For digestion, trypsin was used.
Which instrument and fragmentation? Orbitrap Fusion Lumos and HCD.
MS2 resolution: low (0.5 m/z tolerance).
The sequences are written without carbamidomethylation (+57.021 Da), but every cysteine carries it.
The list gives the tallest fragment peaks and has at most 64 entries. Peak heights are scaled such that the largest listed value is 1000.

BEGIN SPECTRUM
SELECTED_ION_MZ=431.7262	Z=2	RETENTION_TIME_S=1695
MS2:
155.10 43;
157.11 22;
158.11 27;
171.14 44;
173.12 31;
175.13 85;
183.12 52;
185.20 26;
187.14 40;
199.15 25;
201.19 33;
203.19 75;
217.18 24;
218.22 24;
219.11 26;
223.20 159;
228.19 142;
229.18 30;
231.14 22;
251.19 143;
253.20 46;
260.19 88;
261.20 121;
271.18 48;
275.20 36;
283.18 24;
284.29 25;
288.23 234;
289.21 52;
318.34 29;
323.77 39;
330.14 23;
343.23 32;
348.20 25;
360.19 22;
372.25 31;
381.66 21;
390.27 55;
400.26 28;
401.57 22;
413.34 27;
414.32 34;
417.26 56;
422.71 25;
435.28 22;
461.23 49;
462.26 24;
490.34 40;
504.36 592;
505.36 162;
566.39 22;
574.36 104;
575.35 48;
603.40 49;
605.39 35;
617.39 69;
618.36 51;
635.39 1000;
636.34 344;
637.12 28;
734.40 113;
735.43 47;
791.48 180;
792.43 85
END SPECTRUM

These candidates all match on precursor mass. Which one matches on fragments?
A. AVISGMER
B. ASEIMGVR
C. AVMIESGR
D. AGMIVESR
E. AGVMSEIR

Final answer: E, AGVMSEIR. Count the b and y ions that match: 5 for A, 7 for B, 3 for C, 6 for D and 10 for E.

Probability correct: 99%
Assigned peaks:
157.11 → y1-H2O
158.11 → y1-NH3
175.13 → y1
228.19 → b3
271.18 → y2-NH3
288.23 → y2
400.26 → y3-NH3
417.26 → y3
504.36 → y4
505.36 → y4 isotope
617.39 → y5-H2O
635.39 → y5
636.34 → y5 isotope
734.40 → y6
735.43 → y6 isotope
791.48 → y7
792.43 → y7 isotope